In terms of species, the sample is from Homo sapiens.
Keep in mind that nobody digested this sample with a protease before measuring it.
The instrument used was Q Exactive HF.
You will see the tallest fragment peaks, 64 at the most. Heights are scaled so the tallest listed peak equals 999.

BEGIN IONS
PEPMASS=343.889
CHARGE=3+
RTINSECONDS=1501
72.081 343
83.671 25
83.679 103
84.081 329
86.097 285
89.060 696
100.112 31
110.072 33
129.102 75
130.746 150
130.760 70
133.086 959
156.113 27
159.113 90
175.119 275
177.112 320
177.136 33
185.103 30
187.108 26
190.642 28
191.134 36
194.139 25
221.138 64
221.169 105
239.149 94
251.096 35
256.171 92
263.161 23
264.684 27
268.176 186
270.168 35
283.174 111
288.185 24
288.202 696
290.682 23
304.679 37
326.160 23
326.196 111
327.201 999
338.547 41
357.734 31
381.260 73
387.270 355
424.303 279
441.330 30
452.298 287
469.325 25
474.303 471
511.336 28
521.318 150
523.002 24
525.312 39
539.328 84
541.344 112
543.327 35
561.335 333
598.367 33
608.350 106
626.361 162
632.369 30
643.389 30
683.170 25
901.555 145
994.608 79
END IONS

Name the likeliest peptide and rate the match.
KRLASSVLR
Confidence: almost certain

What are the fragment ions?
72.081 = imm. V | 84.081 = imm. K-NH3 | 86.097 = imm. L/I | 159.113 = internal SV-CO | 175.119 = y1 | 187.108 = internal SV | 190.642 = b3-H2O++ | 191.134 = b3-NH3++ | 194.139 = y3++ | 268.176 = b2-NH3 | 270.168 = b5-NH3++ | 288.202 = y2 | 381.260 = b3-NH3 | 387.270 = y3 | 441.330 = a4 | 452.298 = b4-NH3 | 469.325 = b4 | 474.303 = y4 | 539.328 = b5-NH3 | 543.327 = y5-H2O | 561.335 = y5 | 626.361 = b6-NH3 | 632.369 = y6 | 643.389 = b6 | 901.555 = y8

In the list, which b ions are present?
b4 and b6.